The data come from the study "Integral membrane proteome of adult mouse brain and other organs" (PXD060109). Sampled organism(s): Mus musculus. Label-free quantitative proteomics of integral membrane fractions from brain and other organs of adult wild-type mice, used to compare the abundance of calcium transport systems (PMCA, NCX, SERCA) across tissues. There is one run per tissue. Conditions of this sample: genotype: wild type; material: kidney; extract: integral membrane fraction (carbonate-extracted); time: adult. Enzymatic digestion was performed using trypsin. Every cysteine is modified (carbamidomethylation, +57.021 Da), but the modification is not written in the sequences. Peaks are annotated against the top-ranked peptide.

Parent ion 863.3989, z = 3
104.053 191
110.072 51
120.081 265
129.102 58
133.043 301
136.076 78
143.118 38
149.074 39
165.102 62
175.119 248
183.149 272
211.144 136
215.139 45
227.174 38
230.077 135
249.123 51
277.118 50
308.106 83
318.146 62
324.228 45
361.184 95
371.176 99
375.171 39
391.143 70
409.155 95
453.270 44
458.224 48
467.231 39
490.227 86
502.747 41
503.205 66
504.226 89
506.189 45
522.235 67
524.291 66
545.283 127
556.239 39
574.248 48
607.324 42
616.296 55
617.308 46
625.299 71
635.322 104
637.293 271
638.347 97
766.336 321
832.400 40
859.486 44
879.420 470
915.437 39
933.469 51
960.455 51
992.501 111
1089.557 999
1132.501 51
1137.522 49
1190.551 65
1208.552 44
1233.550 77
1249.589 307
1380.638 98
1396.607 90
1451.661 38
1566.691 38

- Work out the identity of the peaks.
  175.119 y1+ +R, 361.184 y3+ +AD, 490.227 y4+ +E, 637.293 y5+ +F, 766.336 y6+ +E, 879.420 y7+ +L, 992.501 y8+ +I, 1089.557 y9+ +P, 545.283 y9++, 1249.589 y10+ +C, 625.299 y10++, 1380.638 y11+ +M, 1451.661 y12+ +A, 1566.691 y13+ +D, 308.106 b2+ +FC, 409.155 b3+ +T, 522.235 b4+ +L, 635.322 b5+ +L, 1137.522 b11+, 1208.552 b12+ +A, 616.296 y10-H2O++, 391.143 b3-H2O+, 504.226 b4-H2O+, 617.308 b5-H2O+, 832.400 b8-H2O+, 1190.551 b12-H2O+, 607.324 a5+, 183.149 internal PI-CO, 211.144 internal PI, 215.139 internal TL, 227.174 internal LL, 249.123 internal EF-CO, 277.118 internal EF, 324.228 internal PIL, 371.176 internal CPI, 375.171 internal CTL, 453.270 internal PILE, 104.053 Imm-M, 120.081 Imm-F, 133.043 Imm-C(cam)

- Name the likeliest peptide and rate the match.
  FCTLLGGTTADAMCPILEFEADR (near certain, 99%)

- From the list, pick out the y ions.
  y1, y3, y4, y5, y6, y7, y8, y9, y10, y11, y12 and y13.

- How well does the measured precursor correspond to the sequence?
  From the calculated m/z, 863.3992, an error of -0.3 ppm follows.

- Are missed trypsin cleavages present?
  None.